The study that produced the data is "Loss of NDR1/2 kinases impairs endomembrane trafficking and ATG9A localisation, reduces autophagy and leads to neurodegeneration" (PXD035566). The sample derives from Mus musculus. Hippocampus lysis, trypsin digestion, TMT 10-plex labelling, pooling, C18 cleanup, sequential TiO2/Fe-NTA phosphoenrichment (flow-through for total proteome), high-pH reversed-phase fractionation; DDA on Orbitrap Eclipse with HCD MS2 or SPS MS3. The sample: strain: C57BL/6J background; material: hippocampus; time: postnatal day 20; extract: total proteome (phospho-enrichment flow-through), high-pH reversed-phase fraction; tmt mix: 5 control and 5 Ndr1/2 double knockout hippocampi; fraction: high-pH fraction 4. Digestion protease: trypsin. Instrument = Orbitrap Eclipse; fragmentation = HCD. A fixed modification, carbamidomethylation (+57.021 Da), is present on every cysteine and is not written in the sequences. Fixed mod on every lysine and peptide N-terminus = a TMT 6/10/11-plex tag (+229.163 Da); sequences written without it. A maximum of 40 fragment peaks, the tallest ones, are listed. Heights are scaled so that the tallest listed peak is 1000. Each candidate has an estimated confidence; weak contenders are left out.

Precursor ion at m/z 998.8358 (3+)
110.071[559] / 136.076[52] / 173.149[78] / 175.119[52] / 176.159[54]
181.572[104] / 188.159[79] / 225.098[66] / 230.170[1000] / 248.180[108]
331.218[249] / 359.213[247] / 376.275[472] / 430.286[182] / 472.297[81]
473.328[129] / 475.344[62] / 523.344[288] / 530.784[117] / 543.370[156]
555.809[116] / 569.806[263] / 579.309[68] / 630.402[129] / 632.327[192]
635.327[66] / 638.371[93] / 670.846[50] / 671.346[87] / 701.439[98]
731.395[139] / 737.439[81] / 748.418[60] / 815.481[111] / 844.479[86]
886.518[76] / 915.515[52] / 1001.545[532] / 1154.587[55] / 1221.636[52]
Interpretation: TVLSANADHMAQIEGLM(ox)DDVDFK
Estimated probability: 0.99
Elemental formula: C123[13C]8H210N30[15N]2O43S2
Calculated monoisotopic mass: 2993.4880 Da
Precursor mass error: -0.8 ppm
Intensity explained: 67%
Protein match: Hypoxia up-regulated protein 1 (Hyou1, Q9JKR6)
Protein positions: 318-340
Protein's organism: Mus musculus
Matched peaks:
| m/z | ion |
|---|---|
| 376.275 | y1 |
| 523.344 | y2 |
| 638.371 | y3 |
| 737.439 | y4 |
| 331.218 | b1 |
| 430.286 | b2 |
| 543.370 | b3 |
| 630.402 | b4 |
| 701.439 | b5 |
| 815.481 | b6 |
| 886.518 | b7 |
| 1001.545 | b8 |
| 569.806 | b9(2+) |
| 635.327 | b10(2+) |
| 670.846 | b11(2+) |
| 110.071 | H immonium |
| 230.170 | intact tag |